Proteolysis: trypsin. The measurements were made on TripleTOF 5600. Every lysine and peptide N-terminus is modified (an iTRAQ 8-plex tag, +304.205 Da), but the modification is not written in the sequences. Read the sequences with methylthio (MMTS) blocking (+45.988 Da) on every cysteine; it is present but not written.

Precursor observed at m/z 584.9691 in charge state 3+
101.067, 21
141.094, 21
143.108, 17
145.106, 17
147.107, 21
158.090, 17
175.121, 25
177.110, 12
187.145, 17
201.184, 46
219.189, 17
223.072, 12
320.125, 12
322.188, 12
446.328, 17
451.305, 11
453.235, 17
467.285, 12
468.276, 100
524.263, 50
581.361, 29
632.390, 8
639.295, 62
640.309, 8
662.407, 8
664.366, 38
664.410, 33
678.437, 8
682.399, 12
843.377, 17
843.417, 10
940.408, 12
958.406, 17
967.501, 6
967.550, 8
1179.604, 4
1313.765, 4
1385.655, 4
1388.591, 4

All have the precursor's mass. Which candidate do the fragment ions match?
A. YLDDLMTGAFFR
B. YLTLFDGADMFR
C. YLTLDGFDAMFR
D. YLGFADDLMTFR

YLTLDGFDAMFR, option C. b and y ions that find a matching peak: 4 for A, 8 for B, 11 for C and 4 for D.

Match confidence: 99%
Matched peaks:
b1 468.276
y5 639.295
y4 524.263
b3-H2O 664.410
b2 581.361
y1 175.121
y7 843.377
y1-NH3 158.090
y3 453.235
y8 958.406
internal-DGF 320.125
y2 322.188
b3 682.399
y8-H2O 940.408
b6 967.550